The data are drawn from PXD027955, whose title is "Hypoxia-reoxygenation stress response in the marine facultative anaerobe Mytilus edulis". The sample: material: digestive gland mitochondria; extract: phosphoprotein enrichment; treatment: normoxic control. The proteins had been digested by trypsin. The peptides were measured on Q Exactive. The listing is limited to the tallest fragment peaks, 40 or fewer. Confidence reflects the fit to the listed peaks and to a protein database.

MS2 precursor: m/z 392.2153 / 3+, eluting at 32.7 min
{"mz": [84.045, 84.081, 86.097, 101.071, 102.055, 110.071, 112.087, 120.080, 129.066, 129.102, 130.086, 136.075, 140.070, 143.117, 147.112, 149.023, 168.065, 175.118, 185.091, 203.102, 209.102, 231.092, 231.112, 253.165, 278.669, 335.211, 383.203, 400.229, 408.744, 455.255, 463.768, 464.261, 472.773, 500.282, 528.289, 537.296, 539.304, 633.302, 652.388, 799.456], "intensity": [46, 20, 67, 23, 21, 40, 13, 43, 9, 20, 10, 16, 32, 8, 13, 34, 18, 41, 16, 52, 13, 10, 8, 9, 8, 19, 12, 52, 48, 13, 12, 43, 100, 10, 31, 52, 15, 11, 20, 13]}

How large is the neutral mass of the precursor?
Evaluating 3 × (m/z − 1.00728) gives 1173.624 Da.

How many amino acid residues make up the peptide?
9 amino acid residues.

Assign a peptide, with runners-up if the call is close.
TEQFLRPQR (99%)

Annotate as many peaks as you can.
y1 at 175.118, y3 at 400.229, y4++ at 278.669, y5++ at 335.211, y6++ at 408.744, y7++ at 472.773, y8++ at 537.296, y3-NH3 at 383.203, y4-NH3 at 539.304, y5-NH3 at 652.388, y6-NH3 at 799.456, y7-NH3++ at 464.261, y8-H2O++ at 528.289, a2 at 203.102, Imm-E-H2O at 84.045, Imm-L/I at 86.097, Imm-Q at 101.071, Imm-E at 102.055, Imm-R-NH3 at 112.087, Imm-F at 120.080